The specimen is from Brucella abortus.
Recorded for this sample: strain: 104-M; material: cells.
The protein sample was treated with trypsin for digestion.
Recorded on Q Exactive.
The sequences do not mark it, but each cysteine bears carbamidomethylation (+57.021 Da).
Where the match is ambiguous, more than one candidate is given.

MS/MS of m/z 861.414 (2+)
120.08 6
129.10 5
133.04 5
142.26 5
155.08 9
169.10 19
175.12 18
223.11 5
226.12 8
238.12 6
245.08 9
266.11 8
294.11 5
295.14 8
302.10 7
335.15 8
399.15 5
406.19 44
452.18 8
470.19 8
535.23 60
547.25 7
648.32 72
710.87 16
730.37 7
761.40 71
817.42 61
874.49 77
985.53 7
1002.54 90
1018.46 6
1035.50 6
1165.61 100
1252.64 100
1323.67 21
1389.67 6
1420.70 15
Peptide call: DEGPASYQLLLEACR
Confidence in the match: very strong, 99%
Other candidates: none found
Modifications: only the fixed ones
Molecular formula: C73H116N20O26S
Matched intensity: 85%
Cleavages seen: 13 of 14
Precursor neutral mass: 1720.813 Da
Order taken from the database: D1-E2
Matched peaks:
* 175.12 = y1 +R
* 335.15 = y2 +C
* 406.19 = y3 +A
* 535.23 = y4 +E
* 648.32 = y5 +L
* 761.40 = y6 +L
* 874.49 = y7 +L
* 1002.54 = y8 +Q
* 1165.61 = y9 +Y
* 1252.64 = y10 +S
* 1323.67 = y11 +A
* 710.87 = y12^2 +P
* 245.08 = b2 +DE
* 302.10 = b3 +G
* 399.15 = b4 +P
* 470.19 = b5 +A
* 985.53 = y8-17
* 730.37 = y13-18^2
* 452.18 = b5-18
* 155.08 = int. GP
* 169.10 = int. PA
* 226.12 = int. GPA
* 547.25 = int. PASYQ
* 133.04 = imm C(cam)